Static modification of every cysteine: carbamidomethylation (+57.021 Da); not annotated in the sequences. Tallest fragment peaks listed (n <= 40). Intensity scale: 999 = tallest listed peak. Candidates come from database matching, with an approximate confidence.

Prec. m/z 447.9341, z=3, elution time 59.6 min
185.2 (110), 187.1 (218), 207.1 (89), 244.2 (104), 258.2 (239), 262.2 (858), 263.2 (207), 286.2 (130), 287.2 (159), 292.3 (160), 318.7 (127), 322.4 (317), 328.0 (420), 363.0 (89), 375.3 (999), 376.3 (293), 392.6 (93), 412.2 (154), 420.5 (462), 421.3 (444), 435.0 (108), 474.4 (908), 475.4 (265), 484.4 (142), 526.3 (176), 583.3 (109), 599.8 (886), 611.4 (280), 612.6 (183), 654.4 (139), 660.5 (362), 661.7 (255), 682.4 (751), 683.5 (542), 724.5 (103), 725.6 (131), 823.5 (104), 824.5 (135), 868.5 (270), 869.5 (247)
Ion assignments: {"262.2": "y2", "375.3": "y3", "185.2": "b2", "526.3": "b5", "583.3": "b6", "292.3": "b6 2+", "654.4": "b7", "328.0": "b7 2+", "725.6": "b8", "484.4": "b10 2+", "244.2": "y2-H2O", "318.7": "b7-H2O 2+", "376.3": "y3 13C"}
Shortlist:
* LANKVGAAEIISR [confident]
Modifications: none; Chemical formula: C58H104N18O18; Monoisotopic mass: 1340.7776 Da; Error: +2.1 ppm; Intensity explained: 32%; Bond coverage: 7 of 12; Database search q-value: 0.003; Observed mass: 1340.780 Da; Peptide ends: one end was not made by the enzyme

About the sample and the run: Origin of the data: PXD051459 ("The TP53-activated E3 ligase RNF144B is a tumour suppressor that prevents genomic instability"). The sample comes from Mus musculus. Sample conditions: material: oncogene-expressing (E1A, HRas G12V) mouse embryonic fibroblasts; genotype: Rnf144b knockdown (shRNA); medium: DMEM with 10% FBS. Digestion of the proteins employed trypsin. Fragmentation: HCD; instrument: Orbitrap Eclipse. Fragment tolerance: 0.5 m/z.